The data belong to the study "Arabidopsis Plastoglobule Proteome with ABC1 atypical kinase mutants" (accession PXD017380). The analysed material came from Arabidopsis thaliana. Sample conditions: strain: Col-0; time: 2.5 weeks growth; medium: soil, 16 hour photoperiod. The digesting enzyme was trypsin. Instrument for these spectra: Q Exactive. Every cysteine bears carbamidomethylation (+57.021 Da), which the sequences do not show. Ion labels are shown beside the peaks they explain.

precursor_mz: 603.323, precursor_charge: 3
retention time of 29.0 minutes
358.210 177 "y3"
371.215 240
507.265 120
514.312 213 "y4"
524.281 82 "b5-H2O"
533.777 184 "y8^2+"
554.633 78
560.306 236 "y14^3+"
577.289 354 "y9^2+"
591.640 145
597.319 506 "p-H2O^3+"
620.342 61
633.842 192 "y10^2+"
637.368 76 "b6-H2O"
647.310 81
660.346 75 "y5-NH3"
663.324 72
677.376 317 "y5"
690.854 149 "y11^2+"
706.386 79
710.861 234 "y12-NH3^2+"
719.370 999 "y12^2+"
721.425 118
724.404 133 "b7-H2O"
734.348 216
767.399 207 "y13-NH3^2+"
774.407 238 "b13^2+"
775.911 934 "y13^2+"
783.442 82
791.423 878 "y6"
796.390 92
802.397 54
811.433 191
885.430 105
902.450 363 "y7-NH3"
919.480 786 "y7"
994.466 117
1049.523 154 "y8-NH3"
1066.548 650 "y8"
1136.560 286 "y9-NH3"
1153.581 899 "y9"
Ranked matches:
- EKIGNLSFQNYRPNK (99%)
Mods: none | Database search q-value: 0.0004 | Measured neutral mass: 1806.947 Da | Order not shown by the fragments: N14-K15
Apparently also in the isolation window: LSDRLPEPYSNESAAR (3+), giving y6 647.310, y7 734.348, b7 811.433, y9 994.466